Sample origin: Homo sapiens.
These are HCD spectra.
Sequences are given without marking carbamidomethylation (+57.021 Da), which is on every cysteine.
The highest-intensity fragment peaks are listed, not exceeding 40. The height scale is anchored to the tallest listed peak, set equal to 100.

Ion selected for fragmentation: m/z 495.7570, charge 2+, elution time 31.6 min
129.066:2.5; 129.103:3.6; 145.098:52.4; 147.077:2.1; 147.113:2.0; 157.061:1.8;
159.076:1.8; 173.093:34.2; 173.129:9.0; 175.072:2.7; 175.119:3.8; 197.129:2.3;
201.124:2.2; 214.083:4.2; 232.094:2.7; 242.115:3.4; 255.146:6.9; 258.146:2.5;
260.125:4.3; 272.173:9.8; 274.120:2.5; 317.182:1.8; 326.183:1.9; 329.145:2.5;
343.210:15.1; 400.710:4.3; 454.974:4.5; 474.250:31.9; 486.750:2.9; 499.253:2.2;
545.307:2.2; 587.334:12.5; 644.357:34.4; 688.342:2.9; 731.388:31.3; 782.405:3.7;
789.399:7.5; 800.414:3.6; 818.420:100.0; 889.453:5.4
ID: TASSGLMAPR
ID confidence: 99%
PTMs: none
Elemental formula: C40H71N13O14S
Theoretical neutral mass: 989.4964 Da
Mass error: +3.1 ppm
Matched intensity: 89%
Backbone bonds with an ion: 9 of 9
Protein's organism: Homo sapiens
Order taken from the database: none
Marked peaks: a2 = 145.098; internal SS-CO = 147.077; internal SS-H2O = 157.061; internal AS = 159.076; b2 = 173.093; internal SS = 175.072; y1 = 175.119; internal SSG-H2O = 214.083; internal SSG = 232.094; b3-H2O = 242.115; y2-NH3 = 255.146; internal SGL = 258.146; b3 = 260.125; y2 = 272.173; y3-NH3 = 326.183; b4-H2O = 329.145; y3 = 343.210; y8-H2O++ = 400.710; y4 = 474.250; parent-H2O++ = 486.750; b6-H2O = 499.253; y5 = 587.334; y6 = 644.357; y7 = 731.388; y8-H2O = 800.414; y8 = 818.420; y9 = 889.453